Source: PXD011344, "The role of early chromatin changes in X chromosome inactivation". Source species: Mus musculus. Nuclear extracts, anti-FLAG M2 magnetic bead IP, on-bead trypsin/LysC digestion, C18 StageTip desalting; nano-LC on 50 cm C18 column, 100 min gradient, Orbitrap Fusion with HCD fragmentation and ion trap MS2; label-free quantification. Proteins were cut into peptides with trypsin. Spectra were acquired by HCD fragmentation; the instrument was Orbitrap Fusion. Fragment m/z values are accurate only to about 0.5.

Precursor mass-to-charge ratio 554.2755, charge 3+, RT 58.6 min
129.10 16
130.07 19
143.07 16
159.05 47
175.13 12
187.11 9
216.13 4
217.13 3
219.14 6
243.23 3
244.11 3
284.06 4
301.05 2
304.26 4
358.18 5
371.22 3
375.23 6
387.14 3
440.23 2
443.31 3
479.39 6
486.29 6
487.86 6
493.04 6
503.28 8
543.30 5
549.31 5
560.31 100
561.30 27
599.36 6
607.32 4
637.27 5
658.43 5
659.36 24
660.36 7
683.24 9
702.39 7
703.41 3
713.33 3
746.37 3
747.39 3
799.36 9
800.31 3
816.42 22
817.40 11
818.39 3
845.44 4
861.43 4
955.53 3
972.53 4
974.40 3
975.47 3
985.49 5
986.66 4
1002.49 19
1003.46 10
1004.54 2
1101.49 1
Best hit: KLEDLCNWVGQAER
Confidence in the match: 0.99
Alternatives: none close
Modifications: none
Molecular formula: C71H113N21O23S
Calculated mass: 1659.8039 Da
Cleavages seen: 10 of 13
Protein: Microtubule-actin cross-linking factor 1, isoforms 1/2/3/4 (Macf1, Q9QXZ0)
Location: 3582-3595
Species: Mus musculus
Residues the ladder does not order: K1-E3, D4-L5
Marked peaks:
- 560.31: y5
- 159.05: imm. W
- 561.30: y5 iso1
- 659.36: y6
- 816.42: b7
- 1002.49: b8
- 175.13: y1
- 817.40: b7 iso1
- 1003.46: b8 iso1
- 799.36: b7-NH3
- 503.28: y4
- 660.36: y6 iso1
- 702.39: b6
- 599.36: b5
- 375.23: y3
- 358.18: y3-NH3
- 543.30: y5-NH3
- 985.49: b8-NH3
- 304.26: y2
- 845.44: y7
- 986.66: b8-NH3 iso1
- 800.31: b7-NH3 iso1
- 703.41: b6 iso1
- 371.22: b3
- 1101.49: b9